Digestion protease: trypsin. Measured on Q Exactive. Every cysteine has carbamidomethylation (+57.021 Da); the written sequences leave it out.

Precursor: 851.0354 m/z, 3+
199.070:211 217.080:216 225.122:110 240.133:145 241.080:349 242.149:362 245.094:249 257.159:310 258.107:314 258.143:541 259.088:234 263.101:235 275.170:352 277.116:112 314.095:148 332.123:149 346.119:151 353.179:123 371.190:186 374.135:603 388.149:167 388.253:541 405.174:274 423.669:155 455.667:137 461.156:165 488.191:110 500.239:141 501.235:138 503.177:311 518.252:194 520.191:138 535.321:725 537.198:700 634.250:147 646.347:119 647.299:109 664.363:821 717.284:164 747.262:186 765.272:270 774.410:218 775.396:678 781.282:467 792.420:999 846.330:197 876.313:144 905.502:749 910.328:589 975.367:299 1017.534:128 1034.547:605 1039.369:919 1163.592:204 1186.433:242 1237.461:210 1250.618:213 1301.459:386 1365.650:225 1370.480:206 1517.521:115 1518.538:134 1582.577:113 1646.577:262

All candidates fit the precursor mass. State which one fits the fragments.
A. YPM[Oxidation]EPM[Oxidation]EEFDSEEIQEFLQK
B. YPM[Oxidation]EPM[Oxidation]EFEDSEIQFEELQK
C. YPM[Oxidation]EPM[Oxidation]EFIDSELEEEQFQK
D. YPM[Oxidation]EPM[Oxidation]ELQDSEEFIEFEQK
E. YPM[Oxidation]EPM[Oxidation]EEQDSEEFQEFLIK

It is A, YPM[Oxidation]EPM[Oxidation]EEFDSEEIQEFLQK.

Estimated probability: 85%
Other contenders: PYM[Oxidation]EPM[Oxidation]EEFDSEEIQEFLQK [10%]
Fragment assignments (first sequence):
- y2, 275.170
- y3, 388.253
- y4, 535.321
- y5, 664.363
- y6, 792.420
- y7, 905.502
- y8, 1034.547
- y9, 1163.592
- y10, 1250.618
- y11, 1365.650
- b4, 537.198
- b5, 634.250
- b6, 781.282
- b7, 910.328
- b8, 1039.369
- b9, 1186.433
- b10, 1301.459
- b13, 1646.577
- y2-H2O, 257.159
- y2-NH3, 258.143
- y5-H2O, 646.347
- y6-H2O, 774.410
- y6-NH3, 775.396
- b6-CH4SO, 717.284
- b7-CH4SO, 846.330
- b8-CH4SO, 975.367
- b10-CH4SO, 1237.461
- b11-H2O, 1370.480
- b13-CH4SO, 1582.577
- SE-H2O internal, 199.070
- SE internal, 217.080
- IQ internal, 242.149
- PM[Oxidation] internal, 245.094
- QE internal, 258.107
- FD internal, 263.101
- EF internal, 277.116
- EIQ-H2O internal, 353.179
- EIQ internal, 371.190
- PM[Oxidation]E internal, 374.135
- QEF internal, 405.174
- EPM[Oxidation]E internal, 503.177
- PM[Oxidation]EPM[Oxidation]E internal, 747.262
- PM[Oxidation]EEFD internal, 765.272